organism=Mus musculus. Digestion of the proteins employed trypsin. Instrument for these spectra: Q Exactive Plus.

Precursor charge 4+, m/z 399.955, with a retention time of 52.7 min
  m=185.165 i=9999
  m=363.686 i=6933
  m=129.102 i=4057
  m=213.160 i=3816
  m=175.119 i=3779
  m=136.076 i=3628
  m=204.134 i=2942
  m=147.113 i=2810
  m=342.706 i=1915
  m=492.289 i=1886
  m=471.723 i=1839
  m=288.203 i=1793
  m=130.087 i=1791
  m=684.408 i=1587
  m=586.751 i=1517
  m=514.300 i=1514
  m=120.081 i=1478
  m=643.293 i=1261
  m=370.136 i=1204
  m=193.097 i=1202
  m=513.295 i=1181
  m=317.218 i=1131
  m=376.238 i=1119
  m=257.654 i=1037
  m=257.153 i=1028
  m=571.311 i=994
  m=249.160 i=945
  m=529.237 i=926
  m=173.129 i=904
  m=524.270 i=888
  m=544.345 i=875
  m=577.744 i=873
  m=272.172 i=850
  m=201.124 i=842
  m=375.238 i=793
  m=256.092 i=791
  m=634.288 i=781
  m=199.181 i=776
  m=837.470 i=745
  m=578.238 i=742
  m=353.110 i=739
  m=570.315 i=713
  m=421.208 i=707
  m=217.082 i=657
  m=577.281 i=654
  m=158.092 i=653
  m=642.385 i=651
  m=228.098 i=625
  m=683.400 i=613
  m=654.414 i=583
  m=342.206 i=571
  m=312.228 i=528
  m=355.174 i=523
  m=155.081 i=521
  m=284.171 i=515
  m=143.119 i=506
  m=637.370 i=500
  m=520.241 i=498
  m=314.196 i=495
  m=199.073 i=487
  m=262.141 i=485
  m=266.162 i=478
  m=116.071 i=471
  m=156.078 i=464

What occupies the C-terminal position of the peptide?
Arginine, R.

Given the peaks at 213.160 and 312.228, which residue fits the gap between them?
The residue mass of valine (V) is 99.068, which matches the gap of 99.068.

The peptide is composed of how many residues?
Its length is 13 residues.

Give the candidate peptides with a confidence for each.
1) VLVLDDTN[+0.9840]HERER | 0.95

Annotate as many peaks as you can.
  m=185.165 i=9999 [a2]
  m=363.686 i=6933 [y5++]
  m=129.102 i=4057 [?]
  m=213.160 i=3816 [b2]
  m=175.119 i=3779 [y1]
  m=136.076 i=3628 [?]
  m=204.134 i=2942 [?]
  m=147.113 i=2810 [?]
  m=342.706 i=1915 [?]
  m=492.289 i=1886 [?]
  m=471.723 i=1839 [y7++]
  m=288.203 i=1793 [?]
  m=130.087 i=1791 [?]
  m=684.408 i=1587 [?]
  m=586.751 i=1517 [y9++]
  m=514.300 i=1514 [?]
  m=120.081 i=1478 [?]
  m=643.293 i=1261 [y10++]
  m=370.136 i=1204 [?]
  m=193.097 i=1202 [?]
  m=513.295 i=1181 [?]
  m=317.218 i=1131 [?]
  m=376.238 i=1119 [?]
  m=257.654 i=1037 [?]
  m=257.153 i=1028 [?]
  m=571.311 i=994 [?]
  m=249.160 i=945 [?]
  m=529.237 i=926 [y8++]
  m=173.129 i=904 [?]
  m=524.270 i=888 [?]
  m=544.345 i=875 [?]
  m=577.744 i=873 [y9-H2O++]
  m=272.172 i=850 [?]
  m=201.124 i=842 [?]
  m=375.238 i=793 [?]
  m=256.092 i=791 [?]
  m=634.288 i=781 [y10-H2O++]
  m=199.181 i=776 [?]
  m=837.470 i=745 [?]
  m=578.238 i=742 [y9-NH3++]
  m=353.110 i=739 [?]
  m=570.315 i=713 [?]
  m=421.208 i=707 [?]
  m=217.082 i=657 [?]
  m=577.281 i=654 [?]
  m=158.092 i=653 [y1-NH3]
  m=642.385 i=651 [?]
  m=228.098 i=625 [?]
  m=683.400 i=613 [?]
  m=654.414 i=583 [?]
  m=342.206 i=571 [?]
  m=312.228 i=528 [b3]
  m=355.174 i=523 [y5-NH3++]
  m=155.081 i=521 [?]
  m=284.171 i=515 [?]
  m=143.119 i=506 [?]
  m=637.370 i=500 [?]
  m=520.241 i=498 [?]
  m=314.196 i=495 [?]
  m=199.073 i=487 [?]
  m=262.141 i=485 [?]
  m=266.162 i=478 [?]
  m=116.071 i=471 [?]
  m=156.078 i=464 [?]